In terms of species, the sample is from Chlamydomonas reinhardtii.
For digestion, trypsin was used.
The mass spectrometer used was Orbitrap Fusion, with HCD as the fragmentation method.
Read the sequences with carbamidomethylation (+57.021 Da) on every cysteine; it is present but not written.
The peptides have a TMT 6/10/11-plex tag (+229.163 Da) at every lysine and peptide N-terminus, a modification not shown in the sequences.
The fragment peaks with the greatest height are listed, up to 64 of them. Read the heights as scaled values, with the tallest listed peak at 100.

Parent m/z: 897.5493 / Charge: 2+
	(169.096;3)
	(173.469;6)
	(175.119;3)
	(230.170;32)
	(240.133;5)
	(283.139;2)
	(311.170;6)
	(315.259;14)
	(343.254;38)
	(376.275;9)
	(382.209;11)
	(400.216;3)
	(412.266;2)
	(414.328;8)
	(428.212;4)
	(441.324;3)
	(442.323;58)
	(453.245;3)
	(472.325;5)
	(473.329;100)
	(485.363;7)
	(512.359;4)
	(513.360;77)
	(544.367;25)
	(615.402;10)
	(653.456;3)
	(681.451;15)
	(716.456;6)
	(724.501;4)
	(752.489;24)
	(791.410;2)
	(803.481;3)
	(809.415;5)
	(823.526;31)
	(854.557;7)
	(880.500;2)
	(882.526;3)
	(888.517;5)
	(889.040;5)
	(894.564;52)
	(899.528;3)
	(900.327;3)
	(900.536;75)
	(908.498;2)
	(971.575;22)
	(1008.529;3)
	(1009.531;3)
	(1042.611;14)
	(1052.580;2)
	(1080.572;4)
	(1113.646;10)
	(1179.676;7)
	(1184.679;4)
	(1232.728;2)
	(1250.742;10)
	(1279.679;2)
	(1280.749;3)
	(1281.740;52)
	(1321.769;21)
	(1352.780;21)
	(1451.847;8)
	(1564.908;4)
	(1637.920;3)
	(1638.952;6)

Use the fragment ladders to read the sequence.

A precursor at m/z 897.5493 with charge 2+ means a neutral mass of 1793.084 Da.

Starting from water plus a proton (19.018), the y series reads from the C-terminus:
y1 376.275: +357.257 = K(+229.16)
y2 473.329: +97.054 = P
y3 544.367: +71.038 = A
y4 615.402: +71.035 = A
y5 716.456: +101.054 = T
y6 803.481: +87.025 = S
y7 900.536: +97.055 = P
y8 971.575: +71.039 = A
y9 1042.611: +71.036 = A
y10 1113.646: +71.035 = A
y11 1184.679: +71.033 = A
y12 1281.740: +97.061 = P
y13 1352.780: +71.040 = A
y14 1451.847: +99.067 = V
MH+ - last y ion: 342.24 = L/I with the terminal +229.16

b series (read from the N-terminus; start 1.007, a proton):
b1 343.254: +342.247 = L/I with the terminal +229.16
b2 442.323: +99.069 = V
b3 513.360: +71.037 = A
b5 681.451: +168.091 = a gap that may be A + P (this step gives no order)
b6 752.489: +71.038 = A
b7 823.526: +71.037 = A
b8 894.564: +71.038 = A
b ion 1250.742: +356.178 = residues not identified by this step
b ion 1321.769: +71.027 = A
From the final b ion to the full peptide (MH+, water subtracted): 454.31 = a gap that may be K(+229.16) + P (this step gives no order)

The match is LVAPAAAAPSTAAPK (calculated mass 1793.082 Da). The ladders do not distinguish L from I.

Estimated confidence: 0.99
Peaks accounted for: 169.096 = internal-AP, 230.170 = cleaved tag, 240.133 = internal-APA, 311.170 = internal-APAA, 315.259 = a1, 343.254 = b1, 376.275 = y1, 382.209 = internal-PAAAA, 414.328 = a2, 428.212 = internal-PSTAA, 442.323 = b2, 473.329 = y2, 485.363 = a3, 513.360 = b3, 544.367 = y3, 615.402 = y4, 653.456 = a5, 681.451 = b5, 716.456 = y5, 752.489 = b6, 803.481 = y6, 823.526 = b7, 882.526 = y7-H2O, 889.040 = p-NH3^2+, 894.564 = b8, 900.536 = y7, 971.575 = y8, 1042.611 = y9, 1113.646 = y10, 1184.679 = y11, 1232.728 = b12-H2O, 1250.742 = b12, 1281.740 = y12, 1321.769 = b13, 1352.780 = y13, 1451.847 = y14